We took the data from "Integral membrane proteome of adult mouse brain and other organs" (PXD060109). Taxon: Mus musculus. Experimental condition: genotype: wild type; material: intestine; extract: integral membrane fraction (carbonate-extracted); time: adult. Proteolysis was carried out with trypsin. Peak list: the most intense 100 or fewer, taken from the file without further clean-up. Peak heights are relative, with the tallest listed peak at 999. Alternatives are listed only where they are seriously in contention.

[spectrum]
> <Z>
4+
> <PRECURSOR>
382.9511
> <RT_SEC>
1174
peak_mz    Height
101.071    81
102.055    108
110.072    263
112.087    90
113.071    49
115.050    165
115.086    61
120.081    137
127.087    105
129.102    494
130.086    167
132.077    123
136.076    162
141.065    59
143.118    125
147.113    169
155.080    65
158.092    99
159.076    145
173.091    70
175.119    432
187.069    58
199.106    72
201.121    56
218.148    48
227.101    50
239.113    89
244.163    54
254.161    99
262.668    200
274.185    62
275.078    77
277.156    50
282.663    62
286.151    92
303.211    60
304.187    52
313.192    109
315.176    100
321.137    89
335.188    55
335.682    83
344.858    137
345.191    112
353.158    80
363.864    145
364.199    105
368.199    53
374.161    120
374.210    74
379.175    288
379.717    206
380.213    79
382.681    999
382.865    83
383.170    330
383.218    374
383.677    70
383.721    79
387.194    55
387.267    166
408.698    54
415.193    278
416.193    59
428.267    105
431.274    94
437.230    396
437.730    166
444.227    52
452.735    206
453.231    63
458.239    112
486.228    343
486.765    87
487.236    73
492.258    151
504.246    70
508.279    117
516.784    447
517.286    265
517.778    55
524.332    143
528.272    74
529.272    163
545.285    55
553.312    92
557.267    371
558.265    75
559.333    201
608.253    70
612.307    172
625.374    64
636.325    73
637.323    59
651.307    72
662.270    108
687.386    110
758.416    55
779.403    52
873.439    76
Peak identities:
101.071  imm. Q
102.055  imm. E
112.087  imm. R-NH3
158.092  y1-NH3
175.119  y1
286.151  b2
303.211  y2
335.682  y5-NH3^2
379.717  y6^2
387.194  a3
415.193  b3
416.193  b3 isotope
431.274  y3
437.230  y7^2
437.730  y7^2 isotope
458.239  y12^3
486.228  b4
486.765  y8^2
487.236  b4 isotope
529.272  a5
557.267  b5
559.333  y4
687.386  y5
758.416  y6
873.439  y7
Potential peptides:
1) REEAAVDAQQQKR (0.99)
Explained intensity: 29%
Bonds covered: 12 of 12
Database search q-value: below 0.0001
Source protein: Plectin (Plec, Q9QXS1)
Measured neutral mass: 1527.775 Da